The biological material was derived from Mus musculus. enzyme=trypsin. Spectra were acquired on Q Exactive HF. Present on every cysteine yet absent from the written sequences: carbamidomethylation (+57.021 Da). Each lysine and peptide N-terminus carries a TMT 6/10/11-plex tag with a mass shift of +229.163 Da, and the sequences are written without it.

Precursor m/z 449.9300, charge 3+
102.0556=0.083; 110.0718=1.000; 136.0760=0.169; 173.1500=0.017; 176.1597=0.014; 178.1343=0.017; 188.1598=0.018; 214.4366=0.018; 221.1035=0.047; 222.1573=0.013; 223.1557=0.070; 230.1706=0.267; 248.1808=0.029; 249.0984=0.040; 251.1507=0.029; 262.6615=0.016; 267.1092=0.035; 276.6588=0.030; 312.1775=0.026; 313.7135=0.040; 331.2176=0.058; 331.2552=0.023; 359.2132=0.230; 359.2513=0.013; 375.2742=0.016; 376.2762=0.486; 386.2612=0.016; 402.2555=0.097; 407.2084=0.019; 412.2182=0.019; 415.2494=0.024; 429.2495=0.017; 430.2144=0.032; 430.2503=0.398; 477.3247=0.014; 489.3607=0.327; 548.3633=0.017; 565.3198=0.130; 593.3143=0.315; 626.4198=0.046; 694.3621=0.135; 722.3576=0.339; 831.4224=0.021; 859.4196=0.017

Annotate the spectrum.
y1 +K 376.2762, y2 +I 489.3607, y3 +H 626.4198, y3^2+ 313.7135, b1 +E 359.2132, b2 +A 430.2503, b3 +Y 593.3143, b4 +E 722.3576, b5 +H 859.4196, b5^2+ 430.2144, y1-17 359.2513, a1 331.2176, a2 402.2555, a3 565.3198, a4 694.3621, a5 831.4224, int(HI-28) 223.1557, int(EH-18) 249.0984, int(HI) 251.1507, int(EH) 267.1092, imm. E 102.0556, imm. H 110.0718, imm. Y 136.0760, cleaved tag 230.1706

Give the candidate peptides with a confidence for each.
EAYEHIK
ID confidence: high